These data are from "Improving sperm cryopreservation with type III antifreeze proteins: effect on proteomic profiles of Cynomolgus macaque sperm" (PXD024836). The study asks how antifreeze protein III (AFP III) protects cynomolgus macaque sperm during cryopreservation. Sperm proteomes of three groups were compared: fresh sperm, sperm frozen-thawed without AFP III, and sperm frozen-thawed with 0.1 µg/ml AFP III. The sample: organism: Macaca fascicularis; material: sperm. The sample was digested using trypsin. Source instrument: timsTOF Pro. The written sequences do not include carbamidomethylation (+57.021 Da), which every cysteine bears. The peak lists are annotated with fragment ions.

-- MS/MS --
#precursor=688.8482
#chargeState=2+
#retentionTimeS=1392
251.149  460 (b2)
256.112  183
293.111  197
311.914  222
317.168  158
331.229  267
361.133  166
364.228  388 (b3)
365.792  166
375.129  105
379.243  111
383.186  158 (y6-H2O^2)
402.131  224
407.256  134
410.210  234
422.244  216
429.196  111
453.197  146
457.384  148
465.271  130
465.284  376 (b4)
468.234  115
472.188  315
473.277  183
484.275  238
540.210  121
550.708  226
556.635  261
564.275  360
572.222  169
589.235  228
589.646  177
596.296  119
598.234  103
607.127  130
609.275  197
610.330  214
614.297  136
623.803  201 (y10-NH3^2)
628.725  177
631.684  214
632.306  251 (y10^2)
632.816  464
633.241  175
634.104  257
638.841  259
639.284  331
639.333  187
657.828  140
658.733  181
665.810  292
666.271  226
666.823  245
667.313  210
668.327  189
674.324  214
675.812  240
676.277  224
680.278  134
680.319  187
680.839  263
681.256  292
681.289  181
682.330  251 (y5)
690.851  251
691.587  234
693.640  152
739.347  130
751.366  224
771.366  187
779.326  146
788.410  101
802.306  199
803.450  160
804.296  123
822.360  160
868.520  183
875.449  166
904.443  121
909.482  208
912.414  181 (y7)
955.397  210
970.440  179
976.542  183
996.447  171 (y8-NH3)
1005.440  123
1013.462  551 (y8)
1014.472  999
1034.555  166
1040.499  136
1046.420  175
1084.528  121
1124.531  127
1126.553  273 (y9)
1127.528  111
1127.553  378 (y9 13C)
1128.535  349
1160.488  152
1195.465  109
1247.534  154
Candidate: LHITETCLAYR
Conf.: very strong
Alternative assignments: n/a
Mods: only the fixed ones
Formula: C60H97N17O18S
Calculated mass: 1375.6918 Da
Precursor mass error: -7.2 ppm
Cleavages seen: 5 of 10
Specificity: one end was not made by the enzyme
Order taken from the database: E5-T6, C7-R11